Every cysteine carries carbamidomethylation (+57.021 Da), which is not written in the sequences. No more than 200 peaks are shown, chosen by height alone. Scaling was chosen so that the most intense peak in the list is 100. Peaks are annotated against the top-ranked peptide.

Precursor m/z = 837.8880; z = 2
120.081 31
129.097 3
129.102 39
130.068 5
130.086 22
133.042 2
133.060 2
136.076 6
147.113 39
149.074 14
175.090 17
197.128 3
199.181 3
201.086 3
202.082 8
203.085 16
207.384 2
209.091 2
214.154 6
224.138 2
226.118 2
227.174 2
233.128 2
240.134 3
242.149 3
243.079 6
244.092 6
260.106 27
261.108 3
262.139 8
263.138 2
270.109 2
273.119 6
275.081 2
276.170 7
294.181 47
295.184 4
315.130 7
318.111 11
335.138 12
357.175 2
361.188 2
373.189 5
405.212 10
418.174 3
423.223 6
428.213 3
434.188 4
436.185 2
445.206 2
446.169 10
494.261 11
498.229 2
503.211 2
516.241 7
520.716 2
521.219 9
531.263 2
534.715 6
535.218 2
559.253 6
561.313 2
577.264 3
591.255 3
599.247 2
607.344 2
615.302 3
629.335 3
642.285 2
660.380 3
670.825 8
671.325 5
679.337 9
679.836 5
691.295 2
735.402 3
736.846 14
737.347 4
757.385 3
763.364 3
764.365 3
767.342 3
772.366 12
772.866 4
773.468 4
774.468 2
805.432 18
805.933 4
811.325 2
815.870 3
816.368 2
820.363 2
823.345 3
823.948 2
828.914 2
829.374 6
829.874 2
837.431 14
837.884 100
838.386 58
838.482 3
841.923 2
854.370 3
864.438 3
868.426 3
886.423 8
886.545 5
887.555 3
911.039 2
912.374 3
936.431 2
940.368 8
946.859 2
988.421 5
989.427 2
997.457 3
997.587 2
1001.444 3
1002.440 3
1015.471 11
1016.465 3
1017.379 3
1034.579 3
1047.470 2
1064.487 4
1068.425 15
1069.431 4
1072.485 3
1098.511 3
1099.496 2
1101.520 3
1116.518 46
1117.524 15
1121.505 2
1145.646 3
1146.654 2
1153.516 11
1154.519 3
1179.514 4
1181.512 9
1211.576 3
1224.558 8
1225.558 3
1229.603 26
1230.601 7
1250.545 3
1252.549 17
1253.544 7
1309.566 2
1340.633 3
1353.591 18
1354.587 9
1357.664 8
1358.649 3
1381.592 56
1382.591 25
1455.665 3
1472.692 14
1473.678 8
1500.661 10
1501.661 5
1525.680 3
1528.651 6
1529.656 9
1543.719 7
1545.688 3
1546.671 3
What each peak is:
- 120.081: imm. F
- 129.102: y1-H2O
- 130.086: y1-NH3
- 147.113: y1
- 175.090: a2
- 201.086: internal AE
- 203.085: b2
- 214.154: internal QL-CO
- 242.149: internal QL
- 244.092: internal DQ
- 276.170: y2-H2O
- 294.181: y2
- 295.184: y2 13C
- 315.130: internal ADQ
- 318.111: b3
- 357.175: internal DQL
- 405.212: y3-H2O
- 418.174: a4
- 423.223: y3
- 428.213: internal ADQL
- 446.169: b4
- 494.261: y4
- 531.263: a5
- 559.253: b5
- 607.344: y5
- 615.302: y10²⁺
- 642.285: b6-H2O
- 670.825: y11-NH3²⁺
- 671.325: y11-NH3²⁺ 13C
- 679.337: y11²⁺
- 679.836: y11²⁺ 13C
- 735.402: y6
- 736.846: y12²⁺
- 737.347: y12²⁺ 13C
- 763.364: y13-H2O²⁺
- 772.366: y13²⁺
- 772.866: y13²⁺ 13C
- 811.325: b7
- 829.374: prec-NH3²⁺
- 829.874: prec-NH3²⁺ 13C
- 837.884: prec²⁺
- 838.386: prec²⁺ 13C
- 864.438: y7
- 912.374: a8
- 940.368: b8
- 997.457: y8-H2O
- 1015.471: y8
- 1016.465: y8 13C
- 1068.425: b9
- 1069.431: b9 13C
- 1098.511: y9-H2O
- 1099.496: y9-NH3
- 1116.518: y9
- 1117.524: y9 13C
- 1153.516: a10
- 1154.519: a10 13C
- 1181.512: b10
- 1224.558: a11
- 1225.558: a11 13C
- 1229.603: y10
- 1230.601: y10 13C
- 1252.549: b11
- 1253.544: b11 13C
- 1340.633: y11-NH3
- 1353.591: a12
- 1354.587: a12 13C
- 1357.664: y11
- 1381.592: b12
- 1382.591: b12 13C
- 1455.665: y12-NH3
- 1472.692: y12
- 1500.661: a13
- 1501.661: a13 13C
- 1528.651: b13
- 1529.656: b13 13C
- 1543.719: y13
Sequence: MADQLTEEQIAEFK with a sodium ion in place of a proton (+21.982 Da) (unlocalised)
Conf.: good, 90%
Runners-up: none close
Source protein: Calmodulin isoform X2 (LOC113505800, A0A7E5WV73)
Location: 1-14
Species: Trichoplusia ni
Measured neutral mass: 1673.761 Da

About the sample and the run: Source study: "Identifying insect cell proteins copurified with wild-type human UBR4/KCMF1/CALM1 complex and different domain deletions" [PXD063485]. Origin (species): Trichoplusia ni. Sample conditions: strain: High Five cells; material: purified recombinant human UBR4/KCMF1/CALM1 complex with copurified insect proteins; extract: HisTrap affinity and size-exclusion purification. The peptides result from digestion with trypsin. Mass spectrometer Orbitrap Exploris 480, fragmentation HCD.